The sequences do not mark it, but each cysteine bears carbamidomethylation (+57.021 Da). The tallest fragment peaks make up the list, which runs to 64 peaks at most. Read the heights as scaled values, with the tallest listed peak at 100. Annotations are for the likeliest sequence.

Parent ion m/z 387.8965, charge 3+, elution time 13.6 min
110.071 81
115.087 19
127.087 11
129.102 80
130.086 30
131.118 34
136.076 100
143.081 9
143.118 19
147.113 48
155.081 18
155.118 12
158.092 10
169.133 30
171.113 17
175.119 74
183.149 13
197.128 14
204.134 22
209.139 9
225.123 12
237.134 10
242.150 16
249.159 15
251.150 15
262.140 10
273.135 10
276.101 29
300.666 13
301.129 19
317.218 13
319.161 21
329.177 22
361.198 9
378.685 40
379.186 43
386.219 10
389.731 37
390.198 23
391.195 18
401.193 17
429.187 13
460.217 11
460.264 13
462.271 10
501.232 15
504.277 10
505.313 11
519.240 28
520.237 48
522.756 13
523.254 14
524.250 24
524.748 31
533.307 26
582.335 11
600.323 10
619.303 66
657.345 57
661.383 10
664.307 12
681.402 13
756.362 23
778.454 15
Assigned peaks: 147.11: y1; 204.13: y2; 317.22: y3; 582.34: y5; 681.40: y6; 778.45: y7; 389.73: y7^2; 242.15: b2; 129.10: y1-18; 130.09: y1-17; 225.12: b2-17; 110.07: Imm-H
Hits:
- LQAAPVQHIGK [almost certain]
Calculated mass: 1160.6666 Da; Precursor mass error: +0.9 ppm; Intensity explained: 25%; Measured neutral mass: 1160.668 Da
Another precursor seems to contribute: KVYAAIEAGDK, 3+, precursor 388.88. Ions: 262.14: y2; 319.16: y3; 390.20: y4; 462.27: b4; 519.24: y5; 533.31: b5

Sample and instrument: Cleavage enzyme: trypsin. Acquisition: HCD on Orbitrap Fusion.